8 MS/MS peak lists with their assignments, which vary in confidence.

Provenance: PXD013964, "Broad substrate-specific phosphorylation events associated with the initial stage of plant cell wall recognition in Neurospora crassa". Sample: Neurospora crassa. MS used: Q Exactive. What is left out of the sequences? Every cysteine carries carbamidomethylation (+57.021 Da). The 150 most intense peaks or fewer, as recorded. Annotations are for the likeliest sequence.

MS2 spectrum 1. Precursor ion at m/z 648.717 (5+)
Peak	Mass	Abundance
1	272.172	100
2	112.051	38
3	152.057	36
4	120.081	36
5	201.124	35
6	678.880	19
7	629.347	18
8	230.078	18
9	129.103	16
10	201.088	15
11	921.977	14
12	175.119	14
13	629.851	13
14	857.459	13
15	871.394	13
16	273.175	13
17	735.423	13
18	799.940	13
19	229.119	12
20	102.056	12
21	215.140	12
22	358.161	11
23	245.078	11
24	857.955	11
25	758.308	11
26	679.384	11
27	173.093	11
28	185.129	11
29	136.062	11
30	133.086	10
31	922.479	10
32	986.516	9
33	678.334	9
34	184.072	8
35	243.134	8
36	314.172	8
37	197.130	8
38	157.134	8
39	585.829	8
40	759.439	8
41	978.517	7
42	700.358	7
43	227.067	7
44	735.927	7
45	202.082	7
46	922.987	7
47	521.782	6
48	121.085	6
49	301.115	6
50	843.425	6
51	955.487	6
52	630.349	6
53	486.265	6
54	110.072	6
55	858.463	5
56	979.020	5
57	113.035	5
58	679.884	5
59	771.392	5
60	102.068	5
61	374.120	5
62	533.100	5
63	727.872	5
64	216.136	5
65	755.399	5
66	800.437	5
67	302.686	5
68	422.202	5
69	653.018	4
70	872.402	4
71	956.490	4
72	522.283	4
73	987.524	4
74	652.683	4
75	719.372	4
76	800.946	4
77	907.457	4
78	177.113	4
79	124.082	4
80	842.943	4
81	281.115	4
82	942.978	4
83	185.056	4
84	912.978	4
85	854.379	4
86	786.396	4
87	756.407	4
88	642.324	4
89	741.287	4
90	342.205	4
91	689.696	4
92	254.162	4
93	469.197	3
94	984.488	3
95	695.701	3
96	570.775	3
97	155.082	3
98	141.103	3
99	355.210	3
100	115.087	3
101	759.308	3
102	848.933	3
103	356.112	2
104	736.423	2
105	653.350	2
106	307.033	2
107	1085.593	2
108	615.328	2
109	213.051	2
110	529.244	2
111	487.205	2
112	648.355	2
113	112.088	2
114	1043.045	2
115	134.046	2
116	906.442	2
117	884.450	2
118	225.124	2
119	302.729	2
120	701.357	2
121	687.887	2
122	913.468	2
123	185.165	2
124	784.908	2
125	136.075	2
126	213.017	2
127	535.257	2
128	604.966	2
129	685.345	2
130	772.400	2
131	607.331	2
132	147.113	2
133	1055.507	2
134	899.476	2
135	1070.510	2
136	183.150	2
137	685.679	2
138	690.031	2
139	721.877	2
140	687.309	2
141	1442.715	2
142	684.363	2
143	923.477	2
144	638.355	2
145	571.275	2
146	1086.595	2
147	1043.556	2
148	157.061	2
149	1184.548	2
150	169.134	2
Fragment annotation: 175.119 y1, 272.172 y2, 422.202 y6^2, 535.257 y8^2, 570.775 y9^2, 678.334 y11^2, 727.872 y12^2, 848.933 y14^2, 906.442 y15^2, 685.345 y17^3, 230.078 b2, 301.115 b3, 758.308 b7, 871.394 b8, 984.488 b9, 1055.507 b10, 1184.548 b11, 254.162 y2-H2O, 355.210 y3-H3PO4, 486.265 y8-H3PO4^2, 521.782 y9-H3PO4^2, 585.829 y10-H3PO4^2, 629.347 y11-H3PO4^2, 678.880 y12-H3PO4^2, 735.423 y13-H3PO4^2, 799.940 y14-H3PO4^2, 857.459 y15-H3PO4^2, 921.977 y16-H3PO4^2, 978.517 y17-H3PO4^2, 1043.045 y18-H3PO4^2, 213.051 b2-NH3, 741.287 b7-NH3, 202.082 a2, 956.490 a9, 157.134 int(LA-CO), 173.093 int(AE-CO), 185.129 int(LA), 201.088 int(AE), 201.124 int(DI-CO), 215.140 int(EL-CO), 216.136 int(SK), 225.124 int(EL-H2O), 227.067 int(ED-H2O), 229.119 int(DI), 243.134 int(EL), 245.078 int(ED), 314.172 int(LAE), 342.205 int(DIL), 356.112 int(EDE-H2O), 358.161 int(LED), 374.120 int(EDE), 487.205 int(ELED), 102.056 Imm-E, 110.072 Imm-H, 112.088 Imm-R-NH3, 273.175 y2 isotope, 522.283 y9-H3PO4^2 isotope, 571.275 y9^2 isotope, 629.851 y11-H3PO4^2 isotope, 630.349 y11-H3PO4^2 2nd isotope, 679.384 y12-H3PO4^2 isotope, 679.884 y12-H3PO4^2 2nd isotope, 685.679 y17^3 isotope, 735.927 y13-H3PO4^2 isotope, 736.423 y13-H3PO4^2 2nd isotope, 759.308 b7 isotope, 800.437 y14-H3PO4^2 isotope, 800.946 y14-H3PO4^2 2nd isotope, 857.955 y15-H3PO4^2 isotope, 858.463 y15-H3PO4^2 2nd isotope, 872.402 b8 isotope, 922.479 y16-H3PO4^2 isotope, 922.987 y16-H3PO4^2 2nd isotope, 923.477 y16-H3PO4^2 3rd isotope, 979.020 y17-H3PO4^2 isotope, 1043.556 y18-H3PO4^2 isotope
Possible sequences:
1. NDAADRDILAELEDELVSKAPERPHT[Phospho]PR as its M+2 isotope [high]

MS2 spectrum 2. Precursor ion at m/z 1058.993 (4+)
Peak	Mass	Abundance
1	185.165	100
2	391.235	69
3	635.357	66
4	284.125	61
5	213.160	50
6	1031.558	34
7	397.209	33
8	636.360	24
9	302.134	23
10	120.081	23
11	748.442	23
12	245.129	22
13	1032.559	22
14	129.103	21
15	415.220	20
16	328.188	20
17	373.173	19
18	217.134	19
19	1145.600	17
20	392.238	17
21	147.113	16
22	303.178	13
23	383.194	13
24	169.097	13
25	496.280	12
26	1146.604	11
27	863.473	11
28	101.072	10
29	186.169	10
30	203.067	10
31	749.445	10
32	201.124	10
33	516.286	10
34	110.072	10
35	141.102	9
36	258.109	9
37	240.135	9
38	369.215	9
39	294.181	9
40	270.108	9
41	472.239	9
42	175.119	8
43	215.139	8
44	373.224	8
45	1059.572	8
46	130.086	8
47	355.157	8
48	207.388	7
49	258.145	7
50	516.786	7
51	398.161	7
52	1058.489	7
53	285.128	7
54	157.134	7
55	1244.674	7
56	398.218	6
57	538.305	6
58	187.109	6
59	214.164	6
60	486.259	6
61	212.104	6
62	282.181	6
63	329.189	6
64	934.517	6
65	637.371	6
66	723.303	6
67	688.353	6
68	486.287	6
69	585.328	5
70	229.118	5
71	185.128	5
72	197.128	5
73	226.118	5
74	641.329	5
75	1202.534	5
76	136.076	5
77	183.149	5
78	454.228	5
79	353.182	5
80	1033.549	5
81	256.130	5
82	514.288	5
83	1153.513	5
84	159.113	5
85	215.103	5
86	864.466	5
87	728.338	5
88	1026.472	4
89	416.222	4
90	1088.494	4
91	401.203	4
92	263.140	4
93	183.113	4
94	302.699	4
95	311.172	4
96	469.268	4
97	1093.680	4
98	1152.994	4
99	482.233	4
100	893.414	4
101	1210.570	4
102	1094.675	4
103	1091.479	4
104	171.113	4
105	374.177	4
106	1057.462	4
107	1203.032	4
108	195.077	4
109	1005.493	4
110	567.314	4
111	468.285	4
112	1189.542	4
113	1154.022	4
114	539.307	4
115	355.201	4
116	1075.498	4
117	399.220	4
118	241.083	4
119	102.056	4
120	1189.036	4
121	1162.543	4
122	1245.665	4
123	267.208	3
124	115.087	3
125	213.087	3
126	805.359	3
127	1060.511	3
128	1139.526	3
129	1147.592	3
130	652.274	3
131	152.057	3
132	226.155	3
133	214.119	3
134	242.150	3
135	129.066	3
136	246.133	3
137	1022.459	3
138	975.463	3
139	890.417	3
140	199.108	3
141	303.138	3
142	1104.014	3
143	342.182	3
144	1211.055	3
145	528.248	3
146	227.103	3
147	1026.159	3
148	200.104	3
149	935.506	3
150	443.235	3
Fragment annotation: no ion series assigned
Possible sequences: no confident match

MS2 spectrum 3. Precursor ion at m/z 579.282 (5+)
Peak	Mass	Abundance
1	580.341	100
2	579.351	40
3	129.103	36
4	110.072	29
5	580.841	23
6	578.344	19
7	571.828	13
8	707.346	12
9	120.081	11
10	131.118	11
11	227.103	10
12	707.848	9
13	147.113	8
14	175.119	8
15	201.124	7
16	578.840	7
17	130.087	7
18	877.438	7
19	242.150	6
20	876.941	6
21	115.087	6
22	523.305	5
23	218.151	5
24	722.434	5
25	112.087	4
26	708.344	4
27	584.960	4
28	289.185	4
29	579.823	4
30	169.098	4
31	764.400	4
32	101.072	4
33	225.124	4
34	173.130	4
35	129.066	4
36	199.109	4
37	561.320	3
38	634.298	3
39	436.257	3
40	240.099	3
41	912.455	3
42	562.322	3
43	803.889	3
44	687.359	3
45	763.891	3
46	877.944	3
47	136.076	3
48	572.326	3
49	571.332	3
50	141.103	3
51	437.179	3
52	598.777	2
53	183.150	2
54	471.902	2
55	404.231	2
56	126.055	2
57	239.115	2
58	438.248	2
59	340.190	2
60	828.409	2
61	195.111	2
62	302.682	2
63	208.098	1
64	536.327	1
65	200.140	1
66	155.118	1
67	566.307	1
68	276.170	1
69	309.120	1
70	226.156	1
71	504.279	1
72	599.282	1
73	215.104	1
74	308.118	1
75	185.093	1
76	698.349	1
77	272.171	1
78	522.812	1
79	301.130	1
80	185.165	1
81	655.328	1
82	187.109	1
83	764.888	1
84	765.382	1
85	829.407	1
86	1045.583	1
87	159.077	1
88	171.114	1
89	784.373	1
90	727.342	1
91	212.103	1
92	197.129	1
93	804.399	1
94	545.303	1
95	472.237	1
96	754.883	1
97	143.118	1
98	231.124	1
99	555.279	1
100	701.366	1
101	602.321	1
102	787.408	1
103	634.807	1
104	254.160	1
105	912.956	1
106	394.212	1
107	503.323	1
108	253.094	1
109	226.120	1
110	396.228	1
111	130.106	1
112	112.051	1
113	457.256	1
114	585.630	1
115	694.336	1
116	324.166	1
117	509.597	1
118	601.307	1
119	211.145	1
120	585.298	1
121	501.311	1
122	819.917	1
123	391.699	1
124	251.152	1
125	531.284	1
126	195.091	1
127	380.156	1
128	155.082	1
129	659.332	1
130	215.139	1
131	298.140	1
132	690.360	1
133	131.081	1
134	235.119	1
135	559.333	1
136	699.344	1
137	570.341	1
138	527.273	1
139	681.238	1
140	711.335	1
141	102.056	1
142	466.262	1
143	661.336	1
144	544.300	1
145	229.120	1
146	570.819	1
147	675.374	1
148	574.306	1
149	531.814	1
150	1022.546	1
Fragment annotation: no ion series assigned
Possible sequences: not identified

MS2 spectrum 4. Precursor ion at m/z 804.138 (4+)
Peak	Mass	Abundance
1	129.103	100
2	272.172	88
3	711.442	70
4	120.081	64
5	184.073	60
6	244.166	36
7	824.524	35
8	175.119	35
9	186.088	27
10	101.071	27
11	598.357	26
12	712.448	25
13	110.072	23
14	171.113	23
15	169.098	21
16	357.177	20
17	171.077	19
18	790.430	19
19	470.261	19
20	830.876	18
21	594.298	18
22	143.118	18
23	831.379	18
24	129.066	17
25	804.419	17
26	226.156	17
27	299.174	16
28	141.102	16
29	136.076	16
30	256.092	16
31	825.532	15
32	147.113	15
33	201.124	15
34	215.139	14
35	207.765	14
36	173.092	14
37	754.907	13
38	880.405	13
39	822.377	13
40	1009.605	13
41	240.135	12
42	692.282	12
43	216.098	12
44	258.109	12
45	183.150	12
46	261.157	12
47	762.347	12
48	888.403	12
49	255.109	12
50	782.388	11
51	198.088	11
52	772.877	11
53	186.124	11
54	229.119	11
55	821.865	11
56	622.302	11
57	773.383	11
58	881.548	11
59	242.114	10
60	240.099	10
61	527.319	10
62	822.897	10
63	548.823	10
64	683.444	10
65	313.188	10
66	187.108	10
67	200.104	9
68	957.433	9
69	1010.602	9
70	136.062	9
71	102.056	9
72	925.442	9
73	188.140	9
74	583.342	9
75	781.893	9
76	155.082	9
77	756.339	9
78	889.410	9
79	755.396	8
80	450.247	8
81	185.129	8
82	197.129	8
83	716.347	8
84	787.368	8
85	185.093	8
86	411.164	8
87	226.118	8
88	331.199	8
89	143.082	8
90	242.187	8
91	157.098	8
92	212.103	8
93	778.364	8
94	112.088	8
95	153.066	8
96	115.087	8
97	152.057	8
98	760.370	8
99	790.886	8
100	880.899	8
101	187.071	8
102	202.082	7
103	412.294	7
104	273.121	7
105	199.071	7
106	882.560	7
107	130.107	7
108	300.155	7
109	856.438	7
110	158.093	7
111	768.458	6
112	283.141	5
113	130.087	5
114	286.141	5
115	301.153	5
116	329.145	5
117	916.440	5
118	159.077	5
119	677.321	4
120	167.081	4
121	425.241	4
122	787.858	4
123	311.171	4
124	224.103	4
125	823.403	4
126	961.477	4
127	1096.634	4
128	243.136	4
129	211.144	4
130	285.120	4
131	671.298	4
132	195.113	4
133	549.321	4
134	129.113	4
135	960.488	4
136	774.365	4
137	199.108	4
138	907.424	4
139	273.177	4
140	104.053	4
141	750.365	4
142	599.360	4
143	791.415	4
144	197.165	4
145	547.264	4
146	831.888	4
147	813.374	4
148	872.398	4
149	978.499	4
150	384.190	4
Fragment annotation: no ion series assigned
Possible sequences: no peptide assigned

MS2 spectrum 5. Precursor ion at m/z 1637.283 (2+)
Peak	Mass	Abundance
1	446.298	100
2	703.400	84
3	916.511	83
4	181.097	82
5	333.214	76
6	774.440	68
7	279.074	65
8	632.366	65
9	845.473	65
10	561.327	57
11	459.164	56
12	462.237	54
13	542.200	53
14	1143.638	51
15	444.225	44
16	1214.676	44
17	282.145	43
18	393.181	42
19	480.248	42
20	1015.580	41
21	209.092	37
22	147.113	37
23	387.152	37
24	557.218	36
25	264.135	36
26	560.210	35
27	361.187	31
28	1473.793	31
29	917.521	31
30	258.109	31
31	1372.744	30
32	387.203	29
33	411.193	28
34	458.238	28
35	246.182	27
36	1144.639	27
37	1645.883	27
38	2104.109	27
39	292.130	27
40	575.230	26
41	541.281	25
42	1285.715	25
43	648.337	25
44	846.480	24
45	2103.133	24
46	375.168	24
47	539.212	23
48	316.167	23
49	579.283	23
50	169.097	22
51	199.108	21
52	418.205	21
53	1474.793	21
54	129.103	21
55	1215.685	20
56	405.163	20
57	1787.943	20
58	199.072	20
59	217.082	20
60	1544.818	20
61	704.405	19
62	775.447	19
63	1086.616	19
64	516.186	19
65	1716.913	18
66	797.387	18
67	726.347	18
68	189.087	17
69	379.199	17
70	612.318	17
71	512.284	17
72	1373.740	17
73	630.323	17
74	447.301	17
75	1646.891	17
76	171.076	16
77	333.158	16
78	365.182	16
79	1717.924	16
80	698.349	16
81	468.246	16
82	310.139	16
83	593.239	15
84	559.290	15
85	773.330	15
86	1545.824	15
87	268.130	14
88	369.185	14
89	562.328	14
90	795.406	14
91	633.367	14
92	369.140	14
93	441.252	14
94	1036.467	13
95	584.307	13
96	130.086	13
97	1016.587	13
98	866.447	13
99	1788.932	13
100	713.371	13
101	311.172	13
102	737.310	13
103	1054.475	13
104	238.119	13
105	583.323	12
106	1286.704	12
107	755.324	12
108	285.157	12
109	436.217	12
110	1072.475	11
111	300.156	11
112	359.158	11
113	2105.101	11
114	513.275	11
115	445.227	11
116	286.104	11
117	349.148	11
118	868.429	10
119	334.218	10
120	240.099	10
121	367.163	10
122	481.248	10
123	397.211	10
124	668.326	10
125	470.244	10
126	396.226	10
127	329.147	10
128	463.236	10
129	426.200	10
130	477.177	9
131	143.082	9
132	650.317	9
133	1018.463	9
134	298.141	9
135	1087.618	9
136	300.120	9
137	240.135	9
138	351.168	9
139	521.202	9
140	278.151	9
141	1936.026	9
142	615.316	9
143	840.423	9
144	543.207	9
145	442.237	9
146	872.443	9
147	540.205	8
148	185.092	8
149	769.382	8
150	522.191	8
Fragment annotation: no ion series assigned
Possible sequences: none found

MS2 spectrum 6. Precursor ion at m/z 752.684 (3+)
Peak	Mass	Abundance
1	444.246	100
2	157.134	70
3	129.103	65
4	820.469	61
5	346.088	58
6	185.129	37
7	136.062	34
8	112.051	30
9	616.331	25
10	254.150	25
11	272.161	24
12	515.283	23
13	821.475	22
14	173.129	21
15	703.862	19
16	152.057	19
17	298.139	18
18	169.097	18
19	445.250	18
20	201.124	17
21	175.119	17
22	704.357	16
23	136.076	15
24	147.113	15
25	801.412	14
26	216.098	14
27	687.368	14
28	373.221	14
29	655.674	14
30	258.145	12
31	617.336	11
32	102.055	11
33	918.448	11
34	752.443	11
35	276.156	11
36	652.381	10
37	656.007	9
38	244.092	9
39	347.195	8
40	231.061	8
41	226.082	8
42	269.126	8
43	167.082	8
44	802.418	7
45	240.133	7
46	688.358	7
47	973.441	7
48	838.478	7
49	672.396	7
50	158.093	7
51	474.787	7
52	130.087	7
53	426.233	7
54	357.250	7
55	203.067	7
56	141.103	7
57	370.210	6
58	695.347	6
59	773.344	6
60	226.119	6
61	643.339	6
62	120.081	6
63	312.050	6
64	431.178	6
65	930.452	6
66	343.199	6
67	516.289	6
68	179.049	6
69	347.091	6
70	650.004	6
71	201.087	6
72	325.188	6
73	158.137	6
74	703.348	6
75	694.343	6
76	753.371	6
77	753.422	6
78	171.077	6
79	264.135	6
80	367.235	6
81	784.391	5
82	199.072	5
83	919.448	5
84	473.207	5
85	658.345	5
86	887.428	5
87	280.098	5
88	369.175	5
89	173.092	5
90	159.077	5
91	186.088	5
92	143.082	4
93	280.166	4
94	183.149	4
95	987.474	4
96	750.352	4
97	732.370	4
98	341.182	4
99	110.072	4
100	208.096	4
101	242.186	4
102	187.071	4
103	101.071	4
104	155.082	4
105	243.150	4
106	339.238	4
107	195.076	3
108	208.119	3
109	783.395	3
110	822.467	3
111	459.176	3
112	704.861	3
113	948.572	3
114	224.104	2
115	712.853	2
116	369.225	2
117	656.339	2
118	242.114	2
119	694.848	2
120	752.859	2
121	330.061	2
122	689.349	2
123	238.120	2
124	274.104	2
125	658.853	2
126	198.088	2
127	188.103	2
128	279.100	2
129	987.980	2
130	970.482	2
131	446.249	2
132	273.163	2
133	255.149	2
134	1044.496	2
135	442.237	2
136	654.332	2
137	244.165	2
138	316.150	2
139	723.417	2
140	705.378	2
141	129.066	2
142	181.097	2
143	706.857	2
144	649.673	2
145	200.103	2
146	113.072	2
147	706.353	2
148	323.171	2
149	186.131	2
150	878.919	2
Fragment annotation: 147.113 y1, 276.156 y2, 347.195 y3, 444.246 y4, 515.283 y5, 258.145 y5^2, 616.331 y6, 687.368 y7, 801.412 y8, 930.452 y9, 185.129 b2, 272.161 b3, 129.103 y1-H2O, 130.087 y1-NH3, 426.233 y4-H2O, 783.395 y8-H2O, 784.391 y8-NH3, 987.474 y21-H3PO4^2, 254.150 b3-H2O, 367.235 b4-H2O, 157.134 a2, 244.165 a3, 240.133 int(APA), 243.150 int(KGG), 298.139 int(PAE), 341.182 int(ATAP), 369.175 int(APAE), 102.055 Imm-E, 158.137 a2 isotope, 186.131 b2 isotope, 255.149 b3-H2O isotope, 273.163 b3 isotope, 445.250 y4 isotope, 446.249 y4 2nd isotope, 516.289 y5 isotope, 617.336 y6 isotope, 802.418 y8 isotope, 987.980 y21-H3PO4^2 isotope
Possible sequences:
1. ALSLASTKGGSS[Phospho]DAENATAPAEK [very low]
2. ALSLASTKGGS[Phospho]SDAENATAPAEK [very low]
3. ALSLAS[Phospho]TKGGSSDAENATAPAEK [very low]
4. ALSLAST[Phospho]KGGSSDAENATAPAEK [very low]
Same sequence; the site is what is uncertain.

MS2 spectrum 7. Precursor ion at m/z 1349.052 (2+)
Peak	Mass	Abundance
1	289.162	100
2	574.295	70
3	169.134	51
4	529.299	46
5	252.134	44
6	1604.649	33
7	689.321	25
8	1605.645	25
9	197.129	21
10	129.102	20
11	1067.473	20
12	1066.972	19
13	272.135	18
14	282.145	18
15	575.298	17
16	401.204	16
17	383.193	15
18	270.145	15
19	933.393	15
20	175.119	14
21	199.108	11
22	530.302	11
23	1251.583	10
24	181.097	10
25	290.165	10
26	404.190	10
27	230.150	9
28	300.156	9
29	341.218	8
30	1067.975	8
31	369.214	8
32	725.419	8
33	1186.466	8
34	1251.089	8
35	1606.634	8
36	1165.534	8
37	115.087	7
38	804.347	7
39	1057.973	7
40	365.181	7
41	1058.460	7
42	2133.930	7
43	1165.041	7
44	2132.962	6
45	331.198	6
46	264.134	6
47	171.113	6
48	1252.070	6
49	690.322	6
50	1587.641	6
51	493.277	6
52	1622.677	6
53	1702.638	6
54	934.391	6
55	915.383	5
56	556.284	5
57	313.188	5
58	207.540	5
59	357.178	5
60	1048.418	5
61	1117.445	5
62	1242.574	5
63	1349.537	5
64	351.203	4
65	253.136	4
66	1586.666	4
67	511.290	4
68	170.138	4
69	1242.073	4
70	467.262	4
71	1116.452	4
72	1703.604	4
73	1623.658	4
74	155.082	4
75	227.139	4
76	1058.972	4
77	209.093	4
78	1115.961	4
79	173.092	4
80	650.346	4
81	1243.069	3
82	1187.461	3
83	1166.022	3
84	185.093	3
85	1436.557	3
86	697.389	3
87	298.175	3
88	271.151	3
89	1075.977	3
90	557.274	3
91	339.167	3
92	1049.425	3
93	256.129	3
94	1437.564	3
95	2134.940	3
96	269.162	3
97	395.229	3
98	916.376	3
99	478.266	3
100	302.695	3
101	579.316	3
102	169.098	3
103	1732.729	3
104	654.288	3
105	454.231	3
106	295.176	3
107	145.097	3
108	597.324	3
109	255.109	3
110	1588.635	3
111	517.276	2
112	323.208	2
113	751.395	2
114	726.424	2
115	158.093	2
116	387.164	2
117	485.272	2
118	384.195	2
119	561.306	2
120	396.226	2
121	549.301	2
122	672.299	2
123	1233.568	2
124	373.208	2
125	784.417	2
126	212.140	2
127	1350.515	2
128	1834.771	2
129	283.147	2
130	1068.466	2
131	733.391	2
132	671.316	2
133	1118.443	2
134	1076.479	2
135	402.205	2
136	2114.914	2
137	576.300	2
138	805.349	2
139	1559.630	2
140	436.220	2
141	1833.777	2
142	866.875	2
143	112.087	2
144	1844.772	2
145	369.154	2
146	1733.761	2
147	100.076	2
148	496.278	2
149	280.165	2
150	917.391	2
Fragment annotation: 175.119 y1, 289.162 y2, 404.190 y3, 517.276 y4, 574.295 y5, 689.321 y6, 804.347 y7, 933.393 y8, 1048.418 y9, 173.092 b2, 270.145 b3, 369.214 b4, 158.093 y1-NH3, 271.151 y2-H2O, 272.135 y2-NH3, 387.164 y3-NH3, 556.284 y5-H2O, 557.274 y5-NH3, 671.316 y6-H2O, 672.299 y6-NH3, 915.383 y8-H2O, 1117.445 y10-H3PO4, 1702.638 y15-H2O, 1703.604 y15-NH3, 1115.961 y20-H3PO4^2, 155.082 b2-H2O, 252.134 b3-H2O, 351.203 b4-H2O, 549.301 b6-H2O, 650.346 b7-H2O, 751.395 b8-H3PO4, 145.097 a2, 341.218 a4, 169.098 int(PA), 169.134 int(PV-CO), 171.113 int(GI), 181.097 int(TP-H2O), 197.129 int(PV), 199.108 int(TP), 256.129 int(PAS), 280.165 int(TPV-H2O), 282.145 int(PTT-H2O), 298.175 int(TPV), 300.156 int(PTT), 395.229 int(TPVP), 496.278 int(PVPTT), 112.087 Imm-R-NH3, 170.138 int(PV-CO) isotope, 253.136 b3-H2O isotope, 283.147 int(PTT-H2O) isotope, 290.165 y2 isotope, 575.298 y5 isotope, 576.300 y5 2nd isotope, 690.322 y6 isotope, 805.349 y7 isotope, 916.376 y8-H2O isotope, 917.391 y8-H2O 2nd isotope, 934.391 y8 isotope, 1049.425 y9 isotope, 1116.452 y20-H3PO4^2 isotope, 1118.443 y10-H3PO4 isotope
Possible sequences:
1. ATPVPTTT[Phospho]KPASYSS[Phospho]DEDDGIDNR [very low]
2. ATPVPTTT[Phospho]KPAS[Phospho]YSSDEDDGIDNR [very low]
3. ATPVPTTT[Phospho]KPASYS[Phospho]SDEDDGIDNR [very low]
4. ATPVPTT[Phospho]TKPASYSS[Phospho]DEDDGIDNR [very low]
Same sequence; the site is what is uncertain.

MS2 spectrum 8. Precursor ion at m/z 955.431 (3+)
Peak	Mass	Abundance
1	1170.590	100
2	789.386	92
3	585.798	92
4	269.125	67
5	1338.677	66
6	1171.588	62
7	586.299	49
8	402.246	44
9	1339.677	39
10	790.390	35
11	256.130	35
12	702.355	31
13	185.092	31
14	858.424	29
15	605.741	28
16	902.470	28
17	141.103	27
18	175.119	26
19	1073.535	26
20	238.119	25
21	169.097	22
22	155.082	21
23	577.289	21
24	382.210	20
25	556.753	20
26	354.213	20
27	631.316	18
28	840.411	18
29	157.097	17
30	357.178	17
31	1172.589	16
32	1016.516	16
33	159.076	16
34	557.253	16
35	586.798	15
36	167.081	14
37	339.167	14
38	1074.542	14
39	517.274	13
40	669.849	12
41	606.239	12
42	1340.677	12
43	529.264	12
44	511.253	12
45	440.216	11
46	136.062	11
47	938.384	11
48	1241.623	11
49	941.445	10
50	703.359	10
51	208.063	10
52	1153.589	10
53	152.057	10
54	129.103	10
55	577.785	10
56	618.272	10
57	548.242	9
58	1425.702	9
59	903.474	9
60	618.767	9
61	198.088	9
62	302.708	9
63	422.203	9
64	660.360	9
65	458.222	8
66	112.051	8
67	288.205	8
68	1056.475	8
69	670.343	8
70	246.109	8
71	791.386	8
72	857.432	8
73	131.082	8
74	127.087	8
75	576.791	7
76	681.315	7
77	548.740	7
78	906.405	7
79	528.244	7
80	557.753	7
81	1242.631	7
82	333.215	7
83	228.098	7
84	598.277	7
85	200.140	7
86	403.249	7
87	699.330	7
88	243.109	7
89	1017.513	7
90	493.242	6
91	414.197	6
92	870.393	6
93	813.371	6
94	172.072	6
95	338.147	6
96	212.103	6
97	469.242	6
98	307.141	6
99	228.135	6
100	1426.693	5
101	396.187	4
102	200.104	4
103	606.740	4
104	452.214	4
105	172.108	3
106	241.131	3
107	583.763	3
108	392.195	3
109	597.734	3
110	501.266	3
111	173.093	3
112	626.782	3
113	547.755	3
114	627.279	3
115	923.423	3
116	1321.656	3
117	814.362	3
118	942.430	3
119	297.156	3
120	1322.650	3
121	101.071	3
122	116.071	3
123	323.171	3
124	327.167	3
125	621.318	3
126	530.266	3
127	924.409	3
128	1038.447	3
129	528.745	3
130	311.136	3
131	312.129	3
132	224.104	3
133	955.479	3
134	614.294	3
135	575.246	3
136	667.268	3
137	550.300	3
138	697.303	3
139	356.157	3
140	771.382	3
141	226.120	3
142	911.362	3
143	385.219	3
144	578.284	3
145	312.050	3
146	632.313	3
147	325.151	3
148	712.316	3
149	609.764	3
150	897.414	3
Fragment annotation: 175.119 y1, 288.205 y2, 402.246 y3, 517.274 y4, 631.316 y5, 702.355 y6, 789.386 y7, 902.470 y8, 1016.516 y9, 1073.535 y10, 1170.590 y11, 585.798 y11^2, 1241.623 y12, 621.318 y12^2, 1338.677 y13, 669.849 y13^2, 1425.702 y14, 185.092 b2, 256.130 b3, 357.178 b4, 458.222 b5, 529.264 b6, 385.219 y3-NH3, 614.294 y5-NH3, 771.382 y7-H2O, 576.791 y11-H2O^2, 577.289 y11-NH3^2, 1321.656 y13-NH3, 167.081 b2-H2O, 238.119 b3-H2O, 339.167 b4-H2O, 440.216 b5-H2O, 511.253 b6-H2O, 699.330 b8-H3PO4, 813.371 b9-H3PO4, 870.393 b10-H3PO4, 157.097 a2, 228.135 a3, 501.266 a6, 127.087 int(PG-CO), 131.082 int(SA-CO), 141.103 int(PA-CO), 155.082 int(PG), 159.076 int(SA), 169.097 int(PA), 172.072 int(NG), 173.093 int(AT), 226.120 int(APG), 228.098 int(SAS-H2O), 243.109 int(NGA), 246.109 int(SAS), 269.125 int(PGN), 323.171 int(PAPG), 327.167 int(ASPA), 382.210 int(PGNL), 469.242 int(PGNLS), 550.300 int(PAPGNL), 403.249 y3 isotope, 530.266 b6 isotope, 577.785 y11-NH3^2 isotope, 578.284 y11-NH3^2 2nd isotope, 586.299 y11^2 isotope, 586.798 y11^2 2nd isotope, 632.313 y5 isotope, 670.343 y13^2 isotope, 703.359 y6 isotope, 790.390 y7 isotope, 791.386 y7 2nd isotope, 814.362 b9-H3PO4 isotope, 903.474 y8 isotope, 1017.513 y9 isotope, 1074.542 y10 isotope, 1171.588 y11 isotope, 1172.589 y11 2nd isotope, 1242.631 y12 isotope, 1322.650 y13-NH3 isotope, 1339.677 y13 isotope, 1340.677 y13 2nd isotope, 1426.693 y14 isotope
Possible sequences:
1. PSATTAS[Phospho]TNGANGASASPAPGNLSANDNIR [low]
2. PSATTAST[Phospho]NGANGASASPAPGNLSANDNIR [low]
Same sequence; the site is what is uncertain.